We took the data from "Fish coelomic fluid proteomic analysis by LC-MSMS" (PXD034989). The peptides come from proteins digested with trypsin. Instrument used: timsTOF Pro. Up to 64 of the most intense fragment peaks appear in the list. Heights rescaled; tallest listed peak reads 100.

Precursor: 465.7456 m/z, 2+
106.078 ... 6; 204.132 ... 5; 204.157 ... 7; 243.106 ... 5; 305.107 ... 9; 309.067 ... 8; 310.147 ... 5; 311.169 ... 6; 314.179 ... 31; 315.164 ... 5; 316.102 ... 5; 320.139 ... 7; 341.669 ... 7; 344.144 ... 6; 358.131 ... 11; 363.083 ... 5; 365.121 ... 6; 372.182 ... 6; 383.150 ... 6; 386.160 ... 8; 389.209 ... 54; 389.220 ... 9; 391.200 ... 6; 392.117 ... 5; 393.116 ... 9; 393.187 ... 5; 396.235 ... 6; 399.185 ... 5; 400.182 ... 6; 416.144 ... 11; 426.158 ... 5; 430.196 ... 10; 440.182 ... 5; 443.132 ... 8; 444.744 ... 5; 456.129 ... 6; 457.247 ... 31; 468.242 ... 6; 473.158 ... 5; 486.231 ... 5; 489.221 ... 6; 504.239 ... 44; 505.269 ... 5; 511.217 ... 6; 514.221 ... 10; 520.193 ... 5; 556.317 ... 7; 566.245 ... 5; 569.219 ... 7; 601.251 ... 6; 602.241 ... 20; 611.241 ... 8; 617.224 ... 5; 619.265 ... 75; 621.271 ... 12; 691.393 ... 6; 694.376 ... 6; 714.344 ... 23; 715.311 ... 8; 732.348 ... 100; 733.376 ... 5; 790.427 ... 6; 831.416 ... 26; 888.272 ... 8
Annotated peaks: 204.13 y2; 389.21 y4; 504.24 y5; 619.27 y6; 732.35 y7; 831.42 y8; 314.18 y3-H2O; 315.16 y3-NH3; 372.18 y4-NH3; 486.23 y5-H2O; 601.25 y6-H2O; 602.24 y6-NH3; 714.34 y7-H2O; 243.11 int. GQG; 344.14 int. IDD; 358.13 int. DGQG
Sequences that fit:
  VVIDDGQGK | 99%
PTMs: none | Elemental formula: C39H67N11O15 | Calculated monoisotopic mass: 929.4818 Da | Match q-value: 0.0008 | Source protein: C3/C5 convertase (LOC116064868, A0A8C9YEC5) | Residues: 530-538 | Order not shown by the fragments: G6-Q7, G8-K9